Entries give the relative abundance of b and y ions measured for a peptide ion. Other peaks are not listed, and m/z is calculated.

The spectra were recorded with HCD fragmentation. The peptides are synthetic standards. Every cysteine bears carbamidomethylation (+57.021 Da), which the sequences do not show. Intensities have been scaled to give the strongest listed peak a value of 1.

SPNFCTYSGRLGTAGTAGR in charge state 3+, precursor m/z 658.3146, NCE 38
(175.119 0.43) <y1>;
(185.092 0.24) <b2>;
(232.140 0.09) <y2>;
(299.135 0.10) <b3>;
(303.178 0.08) <y3>;
(446.203 0.06) <b4>;
(461.247 0.11) <y5>;
(508.783 0.11) <y11 2+>;
(532.284 0.06) <y6>;
(552.299 0.26) <y12 2+>;
(633.331 0.09) <y7>;
(633.831 0.47) <y13 2+>;
(684.355 0.75) <y14 2+>;
(690.353 0.24) <y8>;
(764.370 1.00) <y15 2+>;
(803.437 0.18) <y9>;
(837.904 0.91) <y16 2+>;
(894.926 0.61) <y17 2+>;
(943.452 0.07) <y18 2+>

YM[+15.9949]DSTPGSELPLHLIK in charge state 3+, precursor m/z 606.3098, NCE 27
(147.113 0.12) <y1>;
(260.197 0.05) <y2>;
(311.106 0.16) <b2>;
(360.742 0.31) <y6 2+>;
(373.281 0.03) <y3>;
(417.284 0.12) <y7 2+>;
(426.133 0.07) <b3>;
(510.340 0.07) <y4>;
(513.165 0.02) <b4>;
(525.321 0.03) <y9 2+>;
(602.358 0.51) <y11 2+>;
(614.213 0.13) <b5>;
(623.424 0.04) <y5>;
(652.882 0.06) <y12 2+>;
(696.398 0.05) <y13 2+>;
(720.477 1.00) <y6>;
(722.824 0.02) <b13 2+>;
(753.912 0.31) <y14 2+>;
(768.287 0.06) <b7>;
(779.366 0.03) <b14 2+>;
(827.429 0.09) <y15 2+>;
(833.561 0.12) <y7>;
(835.908 0.02) <b15 2+>;
(855.319 0.04) <b8>;
(962.603 0.06) <y8>;
(984.362 0.24) <b9>;
(1049.635 0.04) <y9>;
(1097.446 0.03) <b10>;
(1106.657 0.05) <y10>;
(1203.710 0.11) <y11>

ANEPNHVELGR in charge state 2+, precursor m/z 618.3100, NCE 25
(175.119 0.04) <y1>;
(186.087 0.25) <b2>;
(232.140 0.07) <y2>;
(315.130 0.18) <b3>;
(345.224 0.14) <y3>;
(355.701 0.04) <y6 2+>;
(412.183 0.01) <b4>;
(412.722 0.02) <y7 2+>;
(461.249 1.00) <y8 2+>;
(474.267 0.19) <y4>;
(525.770 0.19) <y9 2+>;
(573.336 0.17) <y5>;
(582.791 0.16) <y10 2+>;
(663.284 0.08) <b6>;
(710.394 0.12) <y6>;
(762.353 0.08) <b7>;
(824.437 0.05) <y7>;
(891.396 0.08) <b8>;
(921.490 0.57) <y8>;
(1004.480 0.04) <b9>;
(1050.533 0.07) <y9>;
(1061.501 0.02) <b10>

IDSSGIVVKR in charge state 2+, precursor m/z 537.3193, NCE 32
(175.119 0.38) <y1>;
(229.118 0.62) <b2>;
(303.214 0.16) <y2>;
(307.721 0.02) <y5 2+>;
(316.150 0.11) <b3>;
(336.232 0.13) <y6 2+>;
(379.748 0.18) <y7 2+>;
(402.282 0.25) <y3>;
(423.264 0.82) <y8 2+>;
(460.204 0.11) <b5>;
(480.777 0.52) <y9 2+>;
(501.351 0.60) <y4>;
(573.288 0.03) <b6>;
(614.435 0.20) <y5>;
(671.456 0.55) <y6>;
(758.488 0.38) <y7>;
(845.520 1.00) <y8>;
(960.547 0.71) <y9>